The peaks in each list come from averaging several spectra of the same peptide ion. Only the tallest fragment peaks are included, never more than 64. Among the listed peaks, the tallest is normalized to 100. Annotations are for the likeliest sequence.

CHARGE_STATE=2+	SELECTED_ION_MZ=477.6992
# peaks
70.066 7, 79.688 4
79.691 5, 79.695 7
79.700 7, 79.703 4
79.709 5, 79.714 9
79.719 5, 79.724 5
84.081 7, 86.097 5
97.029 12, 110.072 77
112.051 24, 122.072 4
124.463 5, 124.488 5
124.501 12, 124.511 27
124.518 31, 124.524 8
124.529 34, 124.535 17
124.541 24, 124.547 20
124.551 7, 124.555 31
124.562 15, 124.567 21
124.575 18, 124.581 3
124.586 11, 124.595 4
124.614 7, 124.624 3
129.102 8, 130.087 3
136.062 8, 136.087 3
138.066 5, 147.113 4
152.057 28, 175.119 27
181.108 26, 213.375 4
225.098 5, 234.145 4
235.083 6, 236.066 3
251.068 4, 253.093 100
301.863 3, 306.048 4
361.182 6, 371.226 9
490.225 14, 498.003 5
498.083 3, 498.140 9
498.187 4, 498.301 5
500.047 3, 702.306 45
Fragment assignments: 175.119 -> y(1), 361.182 -> y(3), 490.225 -> y(4), 702.306 -> y(6), 253.093 -> b(2), 235.083 -> b(2)-18, 225.098 -> a(2), 70.066 -> imm P, 110.072 -> imm H
Match: HDPDEADR - 0.99
Protein's organism: Escherichia coli

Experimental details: Taxonomy: Escherichia coli. Acquired with HCD fragmentation.